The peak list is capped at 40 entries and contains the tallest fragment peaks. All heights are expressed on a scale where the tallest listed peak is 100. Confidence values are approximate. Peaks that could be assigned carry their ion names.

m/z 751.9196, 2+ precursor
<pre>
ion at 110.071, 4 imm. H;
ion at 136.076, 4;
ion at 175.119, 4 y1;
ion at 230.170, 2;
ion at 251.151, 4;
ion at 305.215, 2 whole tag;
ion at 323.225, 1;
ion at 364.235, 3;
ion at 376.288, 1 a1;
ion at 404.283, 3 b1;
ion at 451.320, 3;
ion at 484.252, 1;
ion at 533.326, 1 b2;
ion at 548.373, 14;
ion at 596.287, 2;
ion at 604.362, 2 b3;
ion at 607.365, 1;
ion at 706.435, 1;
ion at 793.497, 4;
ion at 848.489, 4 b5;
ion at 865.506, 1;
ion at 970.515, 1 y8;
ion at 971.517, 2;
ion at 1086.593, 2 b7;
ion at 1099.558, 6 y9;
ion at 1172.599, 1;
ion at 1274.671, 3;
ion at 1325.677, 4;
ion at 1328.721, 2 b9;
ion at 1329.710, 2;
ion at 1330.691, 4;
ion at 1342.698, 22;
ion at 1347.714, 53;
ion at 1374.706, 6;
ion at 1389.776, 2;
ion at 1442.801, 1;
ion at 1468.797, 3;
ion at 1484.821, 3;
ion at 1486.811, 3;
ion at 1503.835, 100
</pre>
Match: [TMTpro]-VEAMLHTLER - 0.90
Modifications: a TMTpro tag on the N-terminus; Molecular formula: C59[13C]7H112N16[15N]2O19S; Monoisotopic mass: 1501.8247 Da; Mass error: -0.1 ppm; Matched intensity: 11%; Protein: Metabotropic glutamate receptor 5 (Grm5, P31424); Taxon: Rattus norvegicus; Precursor neutral mass: 1501.825 Da

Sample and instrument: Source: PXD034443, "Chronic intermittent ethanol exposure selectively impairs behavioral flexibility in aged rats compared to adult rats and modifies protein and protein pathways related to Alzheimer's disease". In terms of species, the sample is from Rattus norvegicus. Recorded for this sample: material: hippocampus; time: young adult (8 weeks old at start); tmt mix: ethanol gavage and water gavage rats; fraction: 3. The enzyme used for digestion was trypsin. The experiment used Q Exactive HF as its mass spectrometer.